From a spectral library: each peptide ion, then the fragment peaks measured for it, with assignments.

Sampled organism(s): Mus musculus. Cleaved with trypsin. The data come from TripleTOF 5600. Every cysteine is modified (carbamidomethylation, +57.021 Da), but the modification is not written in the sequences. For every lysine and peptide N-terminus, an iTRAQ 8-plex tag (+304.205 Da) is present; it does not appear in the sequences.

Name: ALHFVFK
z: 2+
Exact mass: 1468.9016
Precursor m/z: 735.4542
110.072	36 = imm H;
136.074	12;
141.096	38;
143.102	21;
145.109	37;
147.111	20;
160.089	100;
163.107	24;
171.064	21;
175.121	25;
201.184	71;
203.183	35;
205.190	22;
213.103	15;
219.192	75;
221.193	19;
223.201	20;
227.103	12;
255.088	16;
305.212	40 = tag ion;
313.187	12;
317.193	14;
323.179	16;
323.220	43;
376.250	53 = b1;
404.279	14;
418.295	17;
436.260	12;
440.281	12;
451.315	29 = y1;
451.336	14;
461.338	12 = a2;
489.329	27 = b2;
539.310	16;
556.293	12;
580.339	17;
598.384	34 = y2;
626.391	21 = b3;
626.414	15;
663.379	14;
697.450	16 = y3;
721.379	12;
745.464	13;
761.410	12;
773.477	19;
790.463	13;
844.518	20 = y4;
846.441	14;
872.526	17 = b5;
938.479	14;
946.532	22;
981.584	23 = y5;
991.583	12;
1000.561	12;
1004.556	12;
1018.549	12;
1050.541	12;
1094.666	12 = y6;
1095.644	12;
1165.706	44;
1165.737	13;
1251.727	16;
1265.607	12;
1328.805	16
//
P(correct): 99%

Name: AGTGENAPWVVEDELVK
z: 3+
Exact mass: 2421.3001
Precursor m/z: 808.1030
130.063	11;
136.073	11;
141.093	11;
143.102	15;
145.101	14;
147.108	15;
159.103	12;
160.088	19;
201.182	39;
203.180	15;
219.184	13;
219.197	16;
221.193	17;
229.115	9;
256.143	28;
284.138	48;
287.133	10;
305.211	15 = tag ion;
376.243	32 = b1;
383.209	16;
384.204	10;
398.162	12;
418.301	12;
433.272	16 = b2;
451.314	94 = y1;
452.303	10;
534.314	15 = b3;
550.385	59 = y2;
562.355	9;
591.327	12 = b4;
663.460	23 = y3;
689.354	12;
720.367	12;
720.394	11 = b5;
721.384	15;
793.506	9;
802.458	9;
803.426	9;
816.428	12 = b6-18;
831.470	10;
834.411	35 = b6;
834.441	27;
877.442	11;
877.471	17;
884.456	9;
905.443	100;
905.453	31;
905.471	95 = b7;
906.458	34;
907.549	14 = y5;
963.477	15;
985.507	9 = b8-17;
1013.500	18;
1036.569	21 = y6;
1050.565	13;
1126.585	15;
1126.612	11;
1159.619	12;
1188.583	13;
1188.588	13 = b9;
1188.626	12;
1189.572	15;
1287.640	14 = b10;
1298.682	16
//
P(correct): 99%

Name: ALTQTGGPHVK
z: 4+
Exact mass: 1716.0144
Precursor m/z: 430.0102
110.071	20 = imm H;
139.087	3;
140.070	4;
141.095	7;
143.101	12;
145.100	9;
145.110	7;
147.108	6;
149.116	3;
153.109	14;
157.095	4;
159.104	4;
160.088	24;
161.111	4;
162.095	6;
163.111	4;
166.061	4;
188.149	3;
195.077	5;
201.183	27;
203.183	7;
205.190	4;
207.125	11;
209.140	5;
212.103	4 = GGP internal;
215.121	3;
219.192	13;
221.193	4;
230.115	4;
235.120	12;
237.136	3;
252.099	3;
274.130	4;
292.140	4 = GPH internal;
303.207	4;
304.227	16;
305.210	12 = tag ion;
321.167	6;
348.251	8 = a1;
349.163	5;
375.242	6;
376.247	100 = b1;
420.238	3;
422.214	5;
432.199	3;
448.234	3;
450.210	4;
451.316	34 = y1;
461.335	6 = a2;
489.329	19 = b2;
521.286	4;
533.251	6;
543.235	3;
550.383	21 = y2;
561.241	7;
572.367	6 = b3-18;
589.394	3;
687.442	4;
687.445	6 = y3;
695.388	3;
784.501	3 = y4;
898.534	5 = y6;
999.583	5 = y7;
1110.622	3 = y8-17
//
P(correct): 99%

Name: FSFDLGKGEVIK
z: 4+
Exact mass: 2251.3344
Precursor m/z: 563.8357
110.073	19;
129.102	7;
136.078	7;
139.085	9;
141.095	26;
143.101	31;
145.101	22;
145.110	16;
147.109	23;
149.118	7;
153.108	16;
159.098	17;
160.088	28;
161.108	7;
163.111	13;
171.059	29;
188.151	7;
201.122	8;
201.183	100;
203.184	33;
205.190	14;
207.112	12;
215.118	9;
219.192	54;
221.193	19;
223.198	8;
235.105	6;
235.116	7;
263.105	9;
304.226	6;
305.210	35 = tag ion;
323.219	21;
329.169	7;
350.135	8 = SFD internal;
376.240	15;
388.281	9;
404.277	12;
418.291	12;
424.286	11 = a1;
434.252	7;
440.279	12;
440.297	6;
448.273	7;
451.317	93 = y1;
452.278	41 = b1;
461.298	10;
490.334	6;
508.344	8;
511.316	9 = a2;
521.301	21 = b2-18;
533.351	7;
538.354	8;
539.307	32 = b2;
547.350	11 = GKG internal;
648.401	8;
663.469	13 = y3;
676.390	12 = GKGE internal;
718.433	8 = DLGK internal;
775.454	11;
801.382	22;
801.413	55 = b4;
849.521	6 = y5;
988.547	9;
1589.890	9 = b9
//
P(correct): 99%

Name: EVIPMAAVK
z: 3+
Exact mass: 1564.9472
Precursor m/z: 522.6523
110.070	15;
129.103	8;
130.083	7;
136.077	19;
141.096	17;
143.100	17;
145.098	9;
145.106	21;
147.107	13;
153.103	29;
157.094	9;
158.080	16;
160.087	100;
161.112	9;
162.094	36;
163.111	8;
165.109	9;
166.100	12;
171.057	38;
186.090	8;
188.108	8;
201.105	18;
201.183	49;
203.184	21;
205.191	12;
219.193	37;
221.195	18;
223.199	10;
229.101	17;
235.091	9;
255.084	9;
300.136	10 = PMA internal;
305.207	16;
317.173	10;
317.195	14;
345.124	14;
376.249	15;
418.286	12;
418.304	8;
434.253	50 = b1;
434.273	7;
436.242	7;
436.260	7;
440.280	17;
442.273	10;
451.316	62 = y1;
491.293	7;
505.326	17 = a2;
533.323	58 = b2;
548.365	7;
550.379	15 = y2;
570.337	9;
603.370	8;
605.366	7;
618.412	8 = a3;
627.346	18;
628.359	9;
646.405	56 = b3;
692.455	10 = y4;
698.420	15;
726.413	14;
874.492	10 = b5;
945.528	7 = b6;
1043.670	8
//
P(correct): 99%